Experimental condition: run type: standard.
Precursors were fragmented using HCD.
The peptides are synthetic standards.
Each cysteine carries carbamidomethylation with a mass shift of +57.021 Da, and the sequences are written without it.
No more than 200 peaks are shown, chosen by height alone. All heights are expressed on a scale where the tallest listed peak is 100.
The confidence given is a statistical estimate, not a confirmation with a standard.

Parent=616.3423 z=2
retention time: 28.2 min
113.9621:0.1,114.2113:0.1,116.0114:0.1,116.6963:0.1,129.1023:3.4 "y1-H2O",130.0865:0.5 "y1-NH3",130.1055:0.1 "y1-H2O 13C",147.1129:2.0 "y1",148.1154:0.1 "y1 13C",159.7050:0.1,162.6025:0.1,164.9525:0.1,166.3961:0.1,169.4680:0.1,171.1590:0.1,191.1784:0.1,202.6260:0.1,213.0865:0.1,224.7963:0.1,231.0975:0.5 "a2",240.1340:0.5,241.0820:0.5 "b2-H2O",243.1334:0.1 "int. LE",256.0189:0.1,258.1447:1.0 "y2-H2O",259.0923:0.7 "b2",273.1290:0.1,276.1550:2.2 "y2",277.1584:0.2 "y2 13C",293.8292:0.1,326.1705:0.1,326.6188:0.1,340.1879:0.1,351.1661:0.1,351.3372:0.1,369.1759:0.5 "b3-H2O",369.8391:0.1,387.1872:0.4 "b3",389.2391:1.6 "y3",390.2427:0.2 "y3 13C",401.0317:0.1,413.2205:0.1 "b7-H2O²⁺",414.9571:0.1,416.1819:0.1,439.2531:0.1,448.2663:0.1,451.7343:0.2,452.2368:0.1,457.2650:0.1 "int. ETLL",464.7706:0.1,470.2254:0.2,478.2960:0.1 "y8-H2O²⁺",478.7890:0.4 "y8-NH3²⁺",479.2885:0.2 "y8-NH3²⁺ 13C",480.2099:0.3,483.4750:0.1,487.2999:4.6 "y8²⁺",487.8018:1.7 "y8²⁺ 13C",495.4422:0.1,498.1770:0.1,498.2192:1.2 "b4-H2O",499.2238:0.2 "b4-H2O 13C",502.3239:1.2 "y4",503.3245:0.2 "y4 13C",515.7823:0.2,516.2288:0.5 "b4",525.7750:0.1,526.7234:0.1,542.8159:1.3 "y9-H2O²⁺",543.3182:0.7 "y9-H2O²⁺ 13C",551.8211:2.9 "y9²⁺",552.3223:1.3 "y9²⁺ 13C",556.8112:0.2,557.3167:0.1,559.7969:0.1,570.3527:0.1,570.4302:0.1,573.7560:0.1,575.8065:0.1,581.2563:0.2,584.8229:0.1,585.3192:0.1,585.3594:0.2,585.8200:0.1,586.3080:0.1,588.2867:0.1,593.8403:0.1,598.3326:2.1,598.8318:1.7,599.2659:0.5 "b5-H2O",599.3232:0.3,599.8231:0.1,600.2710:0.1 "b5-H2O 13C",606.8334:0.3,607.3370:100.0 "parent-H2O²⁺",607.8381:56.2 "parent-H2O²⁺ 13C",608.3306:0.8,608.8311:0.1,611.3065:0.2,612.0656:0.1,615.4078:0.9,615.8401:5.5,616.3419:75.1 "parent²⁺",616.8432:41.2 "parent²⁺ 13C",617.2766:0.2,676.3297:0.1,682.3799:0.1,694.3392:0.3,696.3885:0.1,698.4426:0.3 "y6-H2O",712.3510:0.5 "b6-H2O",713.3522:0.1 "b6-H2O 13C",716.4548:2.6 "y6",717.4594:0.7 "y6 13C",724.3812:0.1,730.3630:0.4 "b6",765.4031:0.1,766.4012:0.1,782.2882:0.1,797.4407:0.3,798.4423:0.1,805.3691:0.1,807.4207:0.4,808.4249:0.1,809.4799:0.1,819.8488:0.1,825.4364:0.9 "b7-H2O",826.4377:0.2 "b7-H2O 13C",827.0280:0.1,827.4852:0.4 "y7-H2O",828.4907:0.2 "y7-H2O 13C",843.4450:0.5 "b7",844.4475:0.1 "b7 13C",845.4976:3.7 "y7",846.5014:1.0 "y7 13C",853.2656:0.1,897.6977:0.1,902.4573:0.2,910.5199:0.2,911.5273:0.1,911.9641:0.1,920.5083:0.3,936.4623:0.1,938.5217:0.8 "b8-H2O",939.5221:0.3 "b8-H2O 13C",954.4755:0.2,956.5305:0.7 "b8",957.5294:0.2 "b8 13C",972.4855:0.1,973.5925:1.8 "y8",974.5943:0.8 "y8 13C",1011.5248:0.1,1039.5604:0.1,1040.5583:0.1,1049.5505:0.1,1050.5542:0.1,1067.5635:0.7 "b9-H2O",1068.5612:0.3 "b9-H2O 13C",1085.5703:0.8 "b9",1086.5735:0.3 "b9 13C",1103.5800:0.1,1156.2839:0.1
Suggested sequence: EEKETLLLEK
Reliability: 0.99
PTMs: none
Mass error: -0.6 ppm
Bonds covered: 8 of 9
Neutral mass: 1230.670 Da
Residues the ladder does not order: T5-L6